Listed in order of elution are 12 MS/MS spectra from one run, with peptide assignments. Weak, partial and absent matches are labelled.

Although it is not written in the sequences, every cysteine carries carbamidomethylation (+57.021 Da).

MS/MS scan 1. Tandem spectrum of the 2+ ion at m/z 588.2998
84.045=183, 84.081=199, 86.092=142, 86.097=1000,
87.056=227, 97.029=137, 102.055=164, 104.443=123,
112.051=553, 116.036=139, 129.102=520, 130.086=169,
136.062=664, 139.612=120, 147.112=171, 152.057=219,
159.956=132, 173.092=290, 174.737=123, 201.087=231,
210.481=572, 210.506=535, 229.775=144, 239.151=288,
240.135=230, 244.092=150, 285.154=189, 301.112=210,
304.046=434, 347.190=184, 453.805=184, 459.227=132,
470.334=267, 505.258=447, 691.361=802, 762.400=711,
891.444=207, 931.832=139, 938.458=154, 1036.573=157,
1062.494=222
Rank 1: LGNEASVSAAEK, very high
Monoisotopic mass: 1174.5830 Da; Precursor error: +1.8 ppm
Annotated peaks: y1 = 147.112, y3 = 347.190, y5 = 505.258, y7 = 691.361, y8 = 762.400, y9 = 891.444, y11 = 1062.494, b3 = 285.154, y1-H2O = 129.102, y1-NH3 = 130.086, int GNE = 301.112, E-H2O immonium = 84.045, K-NH3 immonium = 84.081, L/I immonium = 86.097, N immonium = 87.056, E immonium = 102.055

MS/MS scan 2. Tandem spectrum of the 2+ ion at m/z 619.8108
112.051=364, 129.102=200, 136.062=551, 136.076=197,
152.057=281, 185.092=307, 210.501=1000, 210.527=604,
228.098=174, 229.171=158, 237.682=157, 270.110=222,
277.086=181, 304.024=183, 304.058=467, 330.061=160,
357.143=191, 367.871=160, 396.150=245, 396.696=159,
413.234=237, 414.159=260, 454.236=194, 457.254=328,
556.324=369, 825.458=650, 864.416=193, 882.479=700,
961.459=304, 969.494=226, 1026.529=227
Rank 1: DPGSGPTAVGGAPR, high
Monoisotopic mass: 1237.6051 Da; Precursor error: +1.6 ppm
Annotated peaks: y5 = 457.254, y6 = 556.324, y9 = 825.458, y9(2+) = 413.234, y10 = 882.479, y11 = 969.494, y12 = 1026.529, b3 = 270.110, b4 = 357.143, b5 = 414.159, b5-H2O = 396.150, a2 = 185.092

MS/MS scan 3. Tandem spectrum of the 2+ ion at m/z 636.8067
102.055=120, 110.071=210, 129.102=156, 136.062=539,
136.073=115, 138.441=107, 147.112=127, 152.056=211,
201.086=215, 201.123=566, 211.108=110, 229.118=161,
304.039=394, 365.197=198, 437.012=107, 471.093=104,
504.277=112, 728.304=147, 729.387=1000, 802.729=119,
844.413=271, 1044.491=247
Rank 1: EVAEDPQTLDR, high
Monoisotopic mass: 1271.5994 Da; Precursor error: -0.4 ppm
Annotated peaks: y4 = 504.277, y6 = 729.387, y6(2+) = 365.197, y7 = 844.413, y9 = 1044.491, b2 = 229.118, b2-H2O = 211.108, a1 = 102.055, a2 = 201.123, int AE = 201.086

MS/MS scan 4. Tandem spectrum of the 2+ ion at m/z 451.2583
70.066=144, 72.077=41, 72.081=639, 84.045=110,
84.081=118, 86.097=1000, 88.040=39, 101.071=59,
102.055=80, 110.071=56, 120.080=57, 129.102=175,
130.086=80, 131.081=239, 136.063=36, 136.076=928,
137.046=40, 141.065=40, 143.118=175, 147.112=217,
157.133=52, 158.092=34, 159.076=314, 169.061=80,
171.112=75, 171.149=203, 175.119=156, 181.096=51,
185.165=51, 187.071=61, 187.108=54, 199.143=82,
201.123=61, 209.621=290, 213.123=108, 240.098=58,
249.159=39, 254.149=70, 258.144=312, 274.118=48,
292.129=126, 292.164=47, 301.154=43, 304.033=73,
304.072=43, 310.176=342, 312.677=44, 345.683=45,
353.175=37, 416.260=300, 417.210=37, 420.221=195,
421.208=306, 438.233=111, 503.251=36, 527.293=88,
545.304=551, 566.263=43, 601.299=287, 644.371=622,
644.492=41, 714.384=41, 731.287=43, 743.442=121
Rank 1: SAVVEGLAR, very high
Monoisotopic mass: 900.5029 Da; Precursor error: -0.9 ppm
Annotated peaks: y1 = 175.119, y4 = 416.260, y5 = 545.304, y6 = 644.371, y7 = 743.442, b2 = 159.076, b3 = 258.144, y1-NH3 = 158.092, y5-H2O = 527.293, b2-H2O = 141.065, a2 = 131.081, int AV-CO = 143.118, int EG-H2O = 169.061, int AV = 171.112, int VV-CO = 171.149, int EG = 187.071, int VV = 199.143, V immonium = 72.081, E-H2O immonium = 84.045, L/I immonium = 86.097, E immonium = 102.055

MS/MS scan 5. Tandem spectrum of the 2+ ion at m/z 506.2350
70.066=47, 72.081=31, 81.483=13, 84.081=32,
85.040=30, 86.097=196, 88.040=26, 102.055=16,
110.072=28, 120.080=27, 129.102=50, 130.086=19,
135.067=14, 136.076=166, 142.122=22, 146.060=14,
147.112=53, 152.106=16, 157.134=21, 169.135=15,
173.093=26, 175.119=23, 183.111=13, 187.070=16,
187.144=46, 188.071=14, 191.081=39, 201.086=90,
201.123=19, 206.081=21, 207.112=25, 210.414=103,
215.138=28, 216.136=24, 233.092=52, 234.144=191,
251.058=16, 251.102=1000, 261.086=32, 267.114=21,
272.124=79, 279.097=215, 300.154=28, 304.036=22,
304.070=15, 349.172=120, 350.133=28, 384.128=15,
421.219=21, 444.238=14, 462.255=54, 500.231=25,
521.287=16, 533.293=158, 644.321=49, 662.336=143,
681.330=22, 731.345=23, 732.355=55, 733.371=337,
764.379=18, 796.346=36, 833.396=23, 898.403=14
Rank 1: DYAEALDSK, very high
Monoisotopic mass: 1010.4557 Da; Precursor error: -0.2 ppm
Annotated peaks: y1 = 147.112, y2 = 234.144, y3 = 349.172, y4 = 462.255, y5 = 533.293, y6 = 662.336, y7 = 733.371, b2 = 279.097, b3 = 350.133, y1-H2O = 129.102, y1-NH3 = 130.086, y2-H2O = 216.136, y6-H2O = 644.321, b2-H2O = 261.086, a1 = 88.040, a2 = 251.102, int AE-CO = 173.093, int AE = 201.086, int AEA = 272.124, int ALD = 300.154, K-NH3 immonium = 84.081, L/I immonium = 86.097, E immonium = 102.055, Y immonium = 136.076

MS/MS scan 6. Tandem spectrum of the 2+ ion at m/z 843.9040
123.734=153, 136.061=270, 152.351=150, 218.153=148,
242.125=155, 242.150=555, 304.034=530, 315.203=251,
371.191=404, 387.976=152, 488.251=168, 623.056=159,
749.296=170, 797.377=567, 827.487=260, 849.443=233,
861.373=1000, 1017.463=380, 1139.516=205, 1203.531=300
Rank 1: LQELGEGVPM(+15.99)EPSER, high
Monoisotopic mass: 1685.7931 Da; Precursor error: +0.2 ppm
Annotated peaks: y4 = 488.251, y7 = 861.373, y9 = 1017.463, y11 = 1203.531, b2 = 242.150, b3 = 371.191, y7-CH4SO = 797.377

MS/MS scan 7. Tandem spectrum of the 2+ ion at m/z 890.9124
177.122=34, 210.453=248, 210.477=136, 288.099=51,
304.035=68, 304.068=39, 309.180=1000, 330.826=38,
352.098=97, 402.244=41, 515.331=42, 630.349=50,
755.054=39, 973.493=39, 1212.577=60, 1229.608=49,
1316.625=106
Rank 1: M(+15.99)GM(+15.99)ISQQEVDDIVQR, very high
Monoisotopic mass: 1779.8131 Da; Precursor error: -1.6 ppm
Annotated peaks: y3 = 402.244, y4 = 515.331, y5 = 630.349, y8 = 973.493, y10 = 1229.608, y11 = 1316.625, b3 = 352.098, y10-NH3 = 1212.577, b3-CH4SO = 288.099

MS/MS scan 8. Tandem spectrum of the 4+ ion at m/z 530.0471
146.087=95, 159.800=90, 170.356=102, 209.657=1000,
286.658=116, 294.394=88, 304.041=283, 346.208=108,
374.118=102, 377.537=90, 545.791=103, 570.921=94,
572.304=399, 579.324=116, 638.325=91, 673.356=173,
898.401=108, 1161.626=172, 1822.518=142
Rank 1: AAALQTVHQLGAVALTPEQAK, low
Annotated peaks: y3 = 346.208, y5 = 572.304, y5(2+) = 286.658, y6 = 673.356, b12 = 1161.626

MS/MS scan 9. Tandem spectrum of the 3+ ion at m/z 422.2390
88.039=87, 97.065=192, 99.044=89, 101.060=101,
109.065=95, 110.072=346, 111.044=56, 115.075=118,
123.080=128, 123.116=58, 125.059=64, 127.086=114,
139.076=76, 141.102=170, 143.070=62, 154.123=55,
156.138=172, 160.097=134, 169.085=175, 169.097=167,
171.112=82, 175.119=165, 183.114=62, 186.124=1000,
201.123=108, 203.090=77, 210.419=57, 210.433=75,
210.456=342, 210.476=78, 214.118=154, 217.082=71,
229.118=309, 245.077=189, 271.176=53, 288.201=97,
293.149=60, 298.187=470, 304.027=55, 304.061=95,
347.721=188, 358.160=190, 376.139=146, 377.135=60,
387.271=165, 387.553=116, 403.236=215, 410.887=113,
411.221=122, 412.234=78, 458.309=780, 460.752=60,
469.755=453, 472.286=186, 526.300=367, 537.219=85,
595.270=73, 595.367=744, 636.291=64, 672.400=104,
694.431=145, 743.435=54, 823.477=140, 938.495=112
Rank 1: NVLDEVHAVLR, very high
Monoisotopic mass: 1263.6935 Da; Precursor error: +1.3 ppm
Annotated peaks: y1 = 175.119, y2 = 288.201, y3 = 387.271, y4 = 458.309, y5 = 595.367, y5(2+) = 298.187, y6 = 694.431, y6(2+) = 347.721, y7 = 823.477, y8 = 938.495, y8(2+) = 469.755, y9(2+) = 526.300, b2 = 214.118, y2-NH3 = 271.176, y7-H2O(2+) = 403.236, y8-H2O(2+) = 460.752, a2 = 186.124, int AV = 171.112, int LD-CO = 201.123, int DE-CO = 217.082, int LD = 229.118, int DE = 245.077, int LDE = 358.160, D immonium = 88.039, H immonium = 110.072

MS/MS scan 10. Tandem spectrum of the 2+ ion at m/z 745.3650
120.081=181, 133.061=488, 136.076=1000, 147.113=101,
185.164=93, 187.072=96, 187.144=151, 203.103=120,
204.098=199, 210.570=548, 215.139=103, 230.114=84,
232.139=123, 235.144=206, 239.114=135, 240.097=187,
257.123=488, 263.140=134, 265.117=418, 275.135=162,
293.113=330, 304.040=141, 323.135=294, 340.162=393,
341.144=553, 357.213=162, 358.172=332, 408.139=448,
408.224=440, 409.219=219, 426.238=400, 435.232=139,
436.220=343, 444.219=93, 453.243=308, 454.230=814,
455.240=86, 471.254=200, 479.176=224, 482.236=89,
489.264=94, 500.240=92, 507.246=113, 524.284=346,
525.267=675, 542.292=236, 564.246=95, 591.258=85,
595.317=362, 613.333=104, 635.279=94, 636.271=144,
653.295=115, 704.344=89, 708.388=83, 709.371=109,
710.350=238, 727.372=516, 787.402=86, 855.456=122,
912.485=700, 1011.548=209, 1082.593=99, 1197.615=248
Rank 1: YEDAVGFFTEAIK, very high
Monoisotopic mass: 1488.7137 Da; Precursor error: +1.2 ppm
Annotated peaks: y1 = 147.113, y6 = 708.388, y7 = 855.456, y8 = 912.485, y9 = 1011.548, y10 = 1082.593, y11 = 1197.615, b2 = 293.113, b3 = 408.139, b4 = 479.176, a2 = 265.117, F immonium = 120.081, Y immonium = 136.076

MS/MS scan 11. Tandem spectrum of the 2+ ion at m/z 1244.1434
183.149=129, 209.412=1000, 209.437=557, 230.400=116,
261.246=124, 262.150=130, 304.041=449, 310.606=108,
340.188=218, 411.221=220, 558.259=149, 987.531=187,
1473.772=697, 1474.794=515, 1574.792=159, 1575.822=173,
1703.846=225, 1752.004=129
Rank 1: LLPLEAM(+15.99)ETPEFLQLQNEISR, high
Monoisotopic mass: 2486.2727 Da; Precursor error: -0.2 ppm
Annotated peaks: y2 = 262.150, y8 = 987.531, y12 = 1473.772, y13 = 1574.792, y14 = 1703.846, int PLE = 340.188, int PLEA = 411.221, int PLEAM(+15.99) = 558.259

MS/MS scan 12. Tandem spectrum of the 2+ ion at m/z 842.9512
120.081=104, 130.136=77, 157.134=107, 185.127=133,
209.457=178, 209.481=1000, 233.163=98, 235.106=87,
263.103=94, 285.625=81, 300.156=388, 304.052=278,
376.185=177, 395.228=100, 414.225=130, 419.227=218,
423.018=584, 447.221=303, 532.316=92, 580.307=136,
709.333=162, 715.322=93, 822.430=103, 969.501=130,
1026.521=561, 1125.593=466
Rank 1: ALDFIVGFLENATFK, very high
Monoisotopic mass: 1683.8872 Da; Precursor error: +0.4 ppm
Annotated peaks: y3 = 395.228, y5 = 580.307, y7 = 822.430, y8 = 969.501, y9 = 1026.521, y10 = 1125.593, b2 = 185.127, b3 = 300.156, b4 = 447.221, a2 = 157.134, a4 = 419.227, int DF-CO = 235.106, int DF = 263.103, int LDF = 376.185, F immonium = 120.081

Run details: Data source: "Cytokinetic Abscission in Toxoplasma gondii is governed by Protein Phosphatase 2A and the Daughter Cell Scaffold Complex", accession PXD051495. Sample origin: Toxoplasma gondii. The study characterizes a predicted protein phosphatase 2A complex (PP2A-2) and Daughter Cell Scaffold proteins needed for cytokinetic abscission in Toxoplasma gondii tachyzoites. Co-immunoprecipitation of epitope-tagged PP2A-A2 (myc) and PP2A-C2 (Ty) from conditional knockdown strains, with the parental DiCre strain as control, was analysed by mass spectrometry to find interacting partners, in one biological replicate; the soluble input fraction was also analysed. Parasite lysates immunoprecipitated with anti-Ty or anti-myc on protein A beads; iST kit (IP) or urea/trypsin in-solution digestion (input); nanoLC C18 90 min gradient, Q Exactive HF, data-dependent HCD. Digestion of the proteins employed trypsin. The instrument used was Q Exactive HF.